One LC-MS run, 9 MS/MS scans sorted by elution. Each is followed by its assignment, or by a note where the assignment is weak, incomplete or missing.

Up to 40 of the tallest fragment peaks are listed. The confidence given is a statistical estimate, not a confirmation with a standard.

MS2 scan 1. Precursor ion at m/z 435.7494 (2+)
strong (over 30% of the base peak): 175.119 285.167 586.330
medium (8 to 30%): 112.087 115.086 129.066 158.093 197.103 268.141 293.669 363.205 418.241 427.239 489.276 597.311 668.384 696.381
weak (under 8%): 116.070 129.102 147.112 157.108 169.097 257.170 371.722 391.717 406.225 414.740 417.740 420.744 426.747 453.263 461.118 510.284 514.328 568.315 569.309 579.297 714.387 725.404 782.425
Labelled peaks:
175.119: y1
418.241: y4
489.276: y5
586.330: y6
293.669: y6(2+)
371.722: y7(2+)
129.066: b2
285.167: b3
453.263: b5
510.284: b6
597.311: b7
696.381: b8
157.108: y1-18
158.093: y1-17
568.315: y6-18
569.309: y6-17
725.404: y7-17
363.205: y7-17(2+)
782.425: y8-17
391.717: y8-17(2+)
268.141: b3-17
579.297: b7-18
257.170: a3
668.384: a8
426.747: p-18(2+)
427.239: p-17(2+)
169.097: int PA
112.087: immonium R-17
Plausible peptides:
  AGRPAGSVR - 0.99
PTMs: none; Formula: C35H63N15O11; Measured neutral mass: 869.484 Da; Residues whose order the peaks leave open: A1-G2

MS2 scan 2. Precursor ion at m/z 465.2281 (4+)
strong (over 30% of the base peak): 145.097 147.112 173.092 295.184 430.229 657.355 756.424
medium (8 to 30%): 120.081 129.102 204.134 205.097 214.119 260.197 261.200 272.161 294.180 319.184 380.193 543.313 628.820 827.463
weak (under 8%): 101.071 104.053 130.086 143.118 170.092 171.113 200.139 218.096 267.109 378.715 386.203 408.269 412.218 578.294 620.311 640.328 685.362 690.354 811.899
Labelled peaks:
147.112: y1
578.294: y10(2+)
628.820: y11(2+)
685.362: y12(2+)
129.102: y1-18
130.086: y1-17
620.311: y11-17(2+)
218.096: a2
104.053: immonium M
Plausible peptides:
  NMENLTNDRLHTNGTK - 0.90
PTMs: none; Formula: C74H124N26O28S; Measured neutral mass: 1856.883 Da; Residues whose order the peaks leave open: N1-N4, N7-T15

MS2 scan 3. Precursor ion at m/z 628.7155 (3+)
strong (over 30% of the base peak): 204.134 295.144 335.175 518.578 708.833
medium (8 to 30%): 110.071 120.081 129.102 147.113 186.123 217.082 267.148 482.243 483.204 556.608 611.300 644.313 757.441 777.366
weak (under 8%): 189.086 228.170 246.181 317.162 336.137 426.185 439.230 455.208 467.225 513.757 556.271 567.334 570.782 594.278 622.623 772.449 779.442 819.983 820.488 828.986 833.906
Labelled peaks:
147.113: y1
246.181: y2
757.441: y7
772.449: y14(2+)
828.986: y15(2+)
228.170: b2
819.983: b15(2+)
129.102: y1-18
120.081: immonium F
820.488: b15(2+)+i
Plausible peptides:
  VKIKFTPQGKPVVTDVK - 0.90
PTMs: none; Formula: C88H150N22O23; Measured neutral mass: 1883.125 Da; Residues whose order the peaks leave open: V1-K2, K4-K10, P11-D15

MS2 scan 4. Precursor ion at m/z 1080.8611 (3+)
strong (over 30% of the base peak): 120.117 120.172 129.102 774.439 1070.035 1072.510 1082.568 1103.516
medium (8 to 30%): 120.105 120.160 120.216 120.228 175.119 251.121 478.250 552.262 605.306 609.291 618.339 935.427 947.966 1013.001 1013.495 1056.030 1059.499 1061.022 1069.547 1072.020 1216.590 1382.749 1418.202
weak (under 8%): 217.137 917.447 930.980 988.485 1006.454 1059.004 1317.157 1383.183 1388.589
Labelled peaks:
605.306: y6
935.427: y10
1006.454: y11
1103.516: y12
552.262: y12(2+)
1216.590: y13
478.250: b4
609.291: b5
1013.001: b17(2+)
1069.547: b18(2+)
1418.202: b27(2+)
129.102: y1-18
1061.022: b18-17(2+)
251.121: a2
1013.495: b17(2+)+i
Plausible peptides:
  FMKAMADANKIKWQTEMLPAGGTDAGAMQK - 0.90
PTMs: none; Formula: C140H226N38O42S4; Measured neutral mass: 3239.561 Da; Residues whose order the peaks leave open: F1-A4, A6-M17, G21-D24, A25-A27, M28-K30

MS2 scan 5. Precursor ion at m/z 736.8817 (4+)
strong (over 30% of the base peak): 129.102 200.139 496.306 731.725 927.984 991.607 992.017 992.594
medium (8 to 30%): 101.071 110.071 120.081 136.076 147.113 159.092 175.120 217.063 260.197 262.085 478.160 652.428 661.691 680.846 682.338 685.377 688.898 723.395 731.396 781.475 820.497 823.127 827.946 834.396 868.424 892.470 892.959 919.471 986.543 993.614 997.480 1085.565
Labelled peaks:
175.120: y1
652.428: y5
781.475: y6
991.607: y8
496.306: y8(2+)
823.127: y21(3+)
262.085: b2
478.160: b4
101.071: immonium Q
110.071: immonium H
120.081: immonium F
136.076: immonium Y
Plausible peptides:
  M[Oxidation]NSEPSNVVKFYNGEQIPLELHKVR - 0.90
PTMs: oxidation on M1; Formula: C130H206N36O40S; Measured neutral mass: 2943.498 Da; Residues whose order the peaks leave open: M1-N2, S3-E4, P5-I17, P18-L19, L21-V24

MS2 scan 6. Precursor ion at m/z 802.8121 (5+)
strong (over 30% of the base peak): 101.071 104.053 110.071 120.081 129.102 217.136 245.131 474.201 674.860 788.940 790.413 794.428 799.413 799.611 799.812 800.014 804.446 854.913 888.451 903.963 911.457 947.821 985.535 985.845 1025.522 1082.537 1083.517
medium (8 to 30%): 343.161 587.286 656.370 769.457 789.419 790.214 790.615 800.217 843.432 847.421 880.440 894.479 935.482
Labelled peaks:
894.479: y16(2+)
674.860: b11(2+)
1082.537: b29(3+)
129.102: y1-18
799.413: p-17(5+)
104.053: immonium M
110.071: immonium H
120.081: immonium F
799.611: p-17(5+)+i
799.812: p-17(5+)+2i
800.014: p-17(5+)+3i
Plausible peptides:
  M[Oxidation]NHPRKDLLNISSLTDEEIHTLLDSAGPMKELFTK - 0.60
Measured neutral mass: 4009.024 Da

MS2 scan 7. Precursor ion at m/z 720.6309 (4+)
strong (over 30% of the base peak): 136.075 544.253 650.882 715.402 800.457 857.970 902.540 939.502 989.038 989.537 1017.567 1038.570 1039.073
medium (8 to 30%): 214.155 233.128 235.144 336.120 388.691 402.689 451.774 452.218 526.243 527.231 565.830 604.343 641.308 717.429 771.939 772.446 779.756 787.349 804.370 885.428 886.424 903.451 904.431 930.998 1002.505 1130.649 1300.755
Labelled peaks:
604.343: y5
717.429: y6
902.540: y8
451.774: y8(2+)
1017.567: y9
1130.649: y10
565.830: y10(2+)
1300.755: y12
650.882: y12(2+)
715.402: y13(2+)
771.939: y14(2+)
800.457: y15(2+)
857.970: y16(2+)
939.502: y17(2+)
989.038: y18(2+)
1038.570: y19(2+)
544.253: b5
641.308: b6
804.370: b7
1002.505: b9
526.243: b5-18
527.231: b5-17
787.349: b7-17
885.428: b8-18
214.155: a2
336.120: int YDG
136.075: immonium Y
772.446: y14(2+)+i
989.537: y18(2+)+i
1039.073: y19(2+)+i
Plausible peptides:
  QLGMNPYVVYDGLEGLIDGKIKEATR - 0.99
PTMs: none; Formula: C128H207N33O40S; Measured neutral mass: 2878.494 Da; Residues whose order the peaks leave open: Q1-N5, G15-L16, G19-K20, K22-R26

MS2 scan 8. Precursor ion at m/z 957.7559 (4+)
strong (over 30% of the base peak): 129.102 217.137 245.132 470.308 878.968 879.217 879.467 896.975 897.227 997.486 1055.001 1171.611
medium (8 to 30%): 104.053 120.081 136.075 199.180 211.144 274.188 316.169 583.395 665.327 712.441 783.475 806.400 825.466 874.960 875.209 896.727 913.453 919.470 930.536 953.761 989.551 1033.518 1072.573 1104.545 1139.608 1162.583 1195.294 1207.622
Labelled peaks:
274.188: y2
825.466: y15(2+)
989.551: y18(2+)
1171.611: y32(3+)
878.968: y32(4+)
1195.294: y33(3+)
896.727: y33(4+)
245.132: b2
316.169: b3
217.137: a2
104.053: immonium M
120.081: immonium F
879.217: y32(4+)+i
879.467: y32(4+)+2i
896.975: y33(4+)+i
897.227: y33(4+)+2i
Plausible peptides:
  MLAPSNFASVKEFEDALSQLKTVMGRIPTPHTGVR - 0.60
Measured neutral mass: 3826.994 Da

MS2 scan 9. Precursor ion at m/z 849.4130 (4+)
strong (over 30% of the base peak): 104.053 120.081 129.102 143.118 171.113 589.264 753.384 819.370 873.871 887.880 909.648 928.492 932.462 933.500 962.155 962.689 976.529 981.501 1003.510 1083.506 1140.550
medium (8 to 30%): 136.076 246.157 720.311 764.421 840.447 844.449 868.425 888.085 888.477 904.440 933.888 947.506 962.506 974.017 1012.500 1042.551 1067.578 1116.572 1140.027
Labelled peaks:
753.384: y7
868.425: y8
981.501: y9
1083.506: y19(2+)
1140.027: y20(2+)
904.440: b9
1003.510: b10
1116.572: b11
104.053: immonium M
120.081: immonium F
136.076: immonium Y
Plausible peptides:
  IAPGFTADMVLLDDDFNTCKVFIDGVEKYSA - 0.60
Measured neutral mass: 3393.623 Da

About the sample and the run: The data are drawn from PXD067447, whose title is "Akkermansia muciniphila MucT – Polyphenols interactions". The sample analysed here came from Akkermansia muciniphila ATCC BAA-835. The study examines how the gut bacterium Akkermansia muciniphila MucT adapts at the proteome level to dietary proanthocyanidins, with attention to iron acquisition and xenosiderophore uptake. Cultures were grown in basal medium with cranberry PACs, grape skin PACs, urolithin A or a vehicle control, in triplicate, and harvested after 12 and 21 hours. Conditions of this sample: strain: MucT (ATCC BAA-835); material: cells; medium: basal medium; treatment: vehicle control; time: 21 h. enzyme=trypsin. Fragment spectra were generated by HCD and measured on Orbitrap Exploris 480.